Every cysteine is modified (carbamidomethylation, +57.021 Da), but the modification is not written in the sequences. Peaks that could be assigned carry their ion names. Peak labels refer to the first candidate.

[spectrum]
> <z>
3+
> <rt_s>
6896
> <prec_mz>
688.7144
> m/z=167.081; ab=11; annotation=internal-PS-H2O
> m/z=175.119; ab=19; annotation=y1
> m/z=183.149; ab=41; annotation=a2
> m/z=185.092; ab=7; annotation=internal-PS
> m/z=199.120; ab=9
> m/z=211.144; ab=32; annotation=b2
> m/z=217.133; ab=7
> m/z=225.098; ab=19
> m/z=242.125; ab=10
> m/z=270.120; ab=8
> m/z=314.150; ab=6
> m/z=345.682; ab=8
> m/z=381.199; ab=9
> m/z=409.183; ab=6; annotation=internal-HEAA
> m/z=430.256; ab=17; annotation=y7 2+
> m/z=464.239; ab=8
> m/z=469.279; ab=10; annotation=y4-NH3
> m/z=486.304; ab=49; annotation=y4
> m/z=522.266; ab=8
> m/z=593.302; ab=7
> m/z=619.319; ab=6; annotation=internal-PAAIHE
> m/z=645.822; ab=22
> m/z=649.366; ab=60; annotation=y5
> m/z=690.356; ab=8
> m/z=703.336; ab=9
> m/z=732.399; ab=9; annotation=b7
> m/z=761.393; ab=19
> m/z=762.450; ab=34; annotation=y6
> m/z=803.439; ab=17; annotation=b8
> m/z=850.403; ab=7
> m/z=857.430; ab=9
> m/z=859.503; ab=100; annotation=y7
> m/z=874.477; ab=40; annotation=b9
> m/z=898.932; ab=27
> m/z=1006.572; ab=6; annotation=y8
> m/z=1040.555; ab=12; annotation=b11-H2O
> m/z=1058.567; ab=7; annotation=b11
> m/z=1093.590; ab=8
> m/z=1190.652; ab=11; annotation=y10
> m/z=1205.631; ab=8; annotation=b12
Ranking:
1. LPAAIHEAAPSFPLYPTLR (very strong)
PTMs: none
Chemical formula: C98H150N24O25
Mass error: +0.5 ppm
Share of listed intensity explained: 71%
Bond coverage: 10 of 18
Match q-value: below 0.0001
Protein match: L,D-TPase catalytic domain-containing protein (Rmet_3815, Q1LGP1)
Residues: 154-172
Protein's organism: Cupriavidus metallidurans
Order not fixed by the main ion series: L1-P2, A3-E7, P10-S11, P16-L18

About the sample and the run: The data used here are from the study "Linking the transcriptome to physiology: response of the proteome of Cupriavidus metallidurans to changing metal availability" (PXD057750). Source organism: Cupriavidus metallidurans CH34. Digestion protease: trypsin. Instrument = Orbitrap Exploris 480; fragmentation = HCD.